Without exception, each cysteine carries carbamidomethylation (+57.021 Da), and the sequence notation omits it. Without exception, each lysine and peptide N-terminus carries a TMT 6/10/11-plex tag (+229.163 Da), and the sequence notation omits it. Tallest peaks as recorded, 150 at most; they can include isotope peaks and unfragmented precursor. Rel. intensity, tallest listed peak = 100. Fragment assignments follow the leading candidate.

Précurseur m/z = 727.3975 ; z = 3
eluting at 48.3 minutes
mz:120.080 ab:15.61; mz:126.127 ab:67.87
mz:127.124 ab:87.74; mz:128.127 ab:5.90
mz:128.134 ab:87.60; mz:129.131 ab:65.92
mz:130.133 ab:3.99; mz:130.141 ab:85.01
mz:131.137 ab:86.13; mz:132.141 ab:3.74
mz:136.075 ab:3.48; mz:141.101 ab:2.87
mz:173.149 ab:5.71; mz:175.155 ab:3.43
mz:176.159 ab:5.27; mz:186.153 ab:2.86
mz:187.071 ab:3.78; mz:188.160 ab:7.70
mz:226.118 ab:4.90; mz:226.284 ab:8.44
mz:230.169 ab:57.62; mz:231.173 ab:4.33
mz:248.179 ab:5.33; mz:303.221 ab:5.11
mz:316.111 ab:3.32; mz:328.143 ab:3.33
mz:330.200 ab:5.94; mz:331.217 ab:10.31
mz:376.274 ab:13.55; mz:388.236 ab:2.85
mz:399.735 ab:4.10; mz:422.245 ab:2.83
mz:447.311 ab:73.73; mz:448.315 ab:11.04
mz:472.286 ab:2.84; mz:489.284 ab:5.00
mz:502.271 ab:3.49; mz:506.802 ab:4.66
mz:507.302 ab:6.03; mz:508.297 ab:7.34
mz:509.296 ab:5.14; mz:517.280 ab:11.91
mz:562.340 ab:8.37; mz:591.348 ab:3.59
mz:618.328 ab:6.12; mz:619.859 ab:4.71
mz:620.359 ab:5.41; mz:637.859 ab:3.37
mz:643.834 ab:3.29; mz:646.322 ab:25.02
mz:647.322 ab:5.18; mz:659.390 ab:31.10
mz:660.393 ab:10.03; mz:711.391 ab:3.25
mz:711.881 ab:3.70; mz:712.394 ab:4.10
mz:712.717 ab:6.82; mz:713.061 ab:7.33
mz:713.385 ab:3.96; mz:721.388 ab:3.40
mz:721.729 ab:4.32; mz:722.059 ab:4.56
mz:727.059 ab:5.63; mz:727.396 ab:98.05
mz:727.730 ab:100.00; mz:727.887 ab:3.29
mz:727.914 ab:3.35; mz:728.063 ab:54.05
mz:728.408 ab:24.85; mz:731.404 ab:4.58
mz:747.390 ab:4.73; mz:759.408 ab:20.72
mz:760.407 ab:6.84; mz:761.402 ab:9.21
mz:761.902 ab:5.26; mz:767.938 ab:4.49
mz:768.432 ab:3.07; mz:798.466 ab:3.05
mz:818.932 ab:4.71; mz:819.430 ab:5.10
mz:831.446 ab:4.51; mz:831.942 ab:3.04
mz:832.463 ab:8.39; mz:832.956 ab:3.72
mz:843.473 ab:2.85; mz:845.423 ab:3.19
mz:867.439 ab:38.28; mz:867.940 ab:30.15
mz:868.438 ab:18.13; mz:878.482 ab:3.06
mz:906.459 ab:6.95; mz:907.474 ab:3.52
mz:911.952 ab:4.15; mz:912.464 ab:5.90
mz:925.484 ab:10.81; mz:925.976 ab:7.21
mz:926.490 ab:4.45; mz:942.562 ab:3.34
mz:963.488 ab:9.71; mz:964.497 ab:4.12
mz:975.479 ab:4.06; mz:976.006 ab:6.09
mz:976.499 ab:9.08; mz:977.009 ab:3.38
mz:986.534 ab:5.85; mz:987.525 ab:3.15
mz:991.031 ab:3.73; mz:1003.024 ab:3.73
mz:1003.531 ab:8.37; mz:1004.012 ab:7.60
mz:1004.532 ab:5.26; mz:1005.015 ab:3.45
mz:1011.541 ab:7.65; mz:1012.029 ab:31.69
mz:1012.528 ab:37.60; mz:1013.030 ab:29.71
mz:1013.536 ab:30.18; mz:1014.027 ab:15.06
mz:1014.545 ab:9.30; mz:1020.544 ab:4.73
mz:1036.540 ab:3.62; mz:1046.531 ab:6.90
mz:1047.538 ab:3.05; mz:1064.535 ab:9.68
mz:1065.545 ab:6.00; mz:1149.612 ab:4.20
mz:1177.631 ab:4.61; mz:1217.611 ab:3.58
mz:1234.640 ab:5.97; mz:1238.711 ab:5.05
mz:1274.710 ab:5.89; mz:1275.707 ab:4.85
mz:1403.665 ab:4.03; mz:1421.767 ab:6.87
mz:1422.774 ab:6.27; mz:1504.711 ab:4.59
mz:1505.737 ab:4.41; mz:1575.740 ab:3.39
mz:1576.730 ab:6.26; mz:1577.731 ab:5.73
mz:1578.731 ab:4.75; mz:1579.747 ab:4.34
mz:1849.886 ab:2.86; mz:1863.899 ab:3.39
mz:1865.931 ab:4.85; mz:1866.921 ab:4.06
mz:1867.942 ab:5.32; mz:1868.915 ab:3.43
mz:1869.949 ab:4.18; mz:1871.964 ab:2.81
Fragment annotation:
120.080	F immonium
126.127	reporter ion
127.124	reporter ion
128.127	reporter ion
128.134	reporter ion
129.131	reporter ion
130.133	reporter ion
130.141	reporter ion
131.137	reporter ion
132.141	reporter ion isotope
187.071	int GE
230.169	tag ion
231.173	tag ion isotope
303.221	a1
316.111	int GEE
330.200	y4++
331.217	b1
376.274	y1
388.236	b2
399.735	y5-NH3++
447.311	y2
448.315	y2 isotope
489.284	a3
502.271	y7++
517.280	b3
562.340	y3
618.328	a4
637.859	y10++
646.322	b4
647.322	b4 isotope
659.390	y4
660.393	y4 isotope
711.391	y11++
721.388	parent-H2O+++
727.396	parent+++
727.730	parent+++ isotope
728.063	parent+++ 2nd isotope
759.408	b5
760.407	b5 isotope
761.402	b12++
761.902	b12++ isotope
767.938	y12++
798.466	y5-NH3
832.463	y13++
867.439	b14++
867.940	b14++ isotope
868.438	b14++ 2nd isotope
878.482	a6
906.459	b6
925.484	y15++
963.488	b7
964.497	b7 isotope
986.534	y7-NH3
1046.531	b8-H2O
1047.538	b8-H2O isotope
1064.535	b8
1065.545	b8 isotope
1177.631	b9
1234.640	b10
1274.710	y10
1275.707	y10 isotope
1421.767	y11
1422.774	y11 isotope
Putative peptide: TGEEIFGTIGMRPN(+0.98)AK (99%)
PTMs: deamidation on N14; Monoisotopic mass: 2179.1713 Da; Bond coverage: 14 of 15; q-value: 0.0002; From protein: Protein arginine N-methyltransferase 1 (PRMT1, Q99873); Order not shown by the fragments: M11-R12

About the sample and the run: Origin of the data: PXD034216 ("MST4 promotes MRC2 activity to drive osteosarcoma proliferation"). The sample comes from Homo sapiens. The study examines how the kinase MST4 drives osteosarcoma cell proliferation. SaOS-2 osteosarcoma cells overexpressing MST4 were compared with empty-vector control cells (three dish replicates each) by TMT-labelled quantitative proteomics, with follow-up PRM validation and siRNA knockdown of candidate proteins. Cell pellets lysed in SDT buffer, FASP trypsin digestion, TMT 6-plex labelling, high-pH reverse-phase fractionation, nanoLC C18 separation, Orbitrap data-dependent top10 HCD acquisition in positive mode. Conditions of this sample: strain: SaOS-2; material: osteosarcoma cells; tmt mix: MST4 overexpression and empty vector control, three replicates each. Proteolysis: trypsin. These are HCD spectra acquired on Orbitrap Fusion.